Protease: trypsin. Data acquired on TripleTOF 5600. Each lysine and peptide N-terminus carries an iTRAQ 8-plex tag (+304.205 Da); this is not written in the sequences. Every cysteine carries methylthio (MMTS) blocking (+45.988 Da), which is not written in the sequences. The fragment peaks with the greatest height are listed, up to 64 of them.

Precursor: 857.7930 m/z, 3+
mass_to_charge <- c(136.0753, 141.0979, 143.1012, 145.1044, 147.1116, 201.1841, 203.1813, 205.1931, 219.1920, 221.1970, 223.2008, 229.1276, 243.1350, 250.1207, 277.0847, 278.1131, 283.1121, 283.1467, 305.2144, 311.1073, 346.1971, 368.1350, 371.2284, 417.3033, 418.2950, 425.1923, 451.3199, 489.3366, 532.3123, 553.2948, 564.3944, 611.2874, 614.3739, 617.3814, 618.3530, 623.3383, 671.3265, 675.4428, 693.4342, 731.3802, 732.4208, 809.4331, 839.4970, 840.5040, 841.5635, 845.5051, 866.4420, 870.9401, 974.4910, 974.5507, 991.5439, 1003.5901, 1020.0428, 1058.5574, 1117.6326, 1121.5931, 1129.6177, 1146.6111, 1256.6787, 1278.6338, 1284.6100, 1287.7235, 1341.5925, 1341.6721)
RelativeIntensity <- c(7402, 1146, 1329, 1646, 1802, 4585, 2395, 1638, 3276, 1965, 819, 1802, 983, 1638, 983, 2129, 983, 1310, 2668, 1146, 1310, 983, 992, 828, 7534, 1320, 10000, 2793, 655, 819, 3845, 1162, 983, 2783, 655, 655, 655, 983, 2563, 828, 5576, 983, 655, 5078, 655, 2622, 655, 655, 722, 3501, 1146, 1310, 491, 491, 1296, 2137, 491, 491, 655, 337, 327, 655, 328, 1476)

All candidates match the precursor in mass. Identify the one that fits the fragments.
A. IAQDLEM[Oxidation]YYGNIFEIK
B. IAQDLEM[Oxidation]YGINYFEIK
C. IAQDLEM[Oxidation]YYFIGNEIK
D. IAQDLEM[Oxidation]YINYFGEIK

Answer: B
The b and y ion matches total 12 for A, 15 for B, 11 for C and 11 for D.

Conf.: confident
Fragment matches:
136.08 Y immonium
243.14 internal LE
250.12 internal NY-CO
277.08 internal EM[Oxidation]
278.11 internal NY
283.11 internal M[Oxidation]Y-CO
305.21 intact tag
311.11 internal M[Oxidation]Y
418.30 b1
451.32 y1
489.34 b2
564.39 y2
617.38 b3
675.44 y3-H2O
693.43 y3
732.42 b4
840.50 y4
845.51 b5
974.55 b6
1003.59 y5
1117.63 y6
1121.59 b7
1287.72 y8
1341.67 b9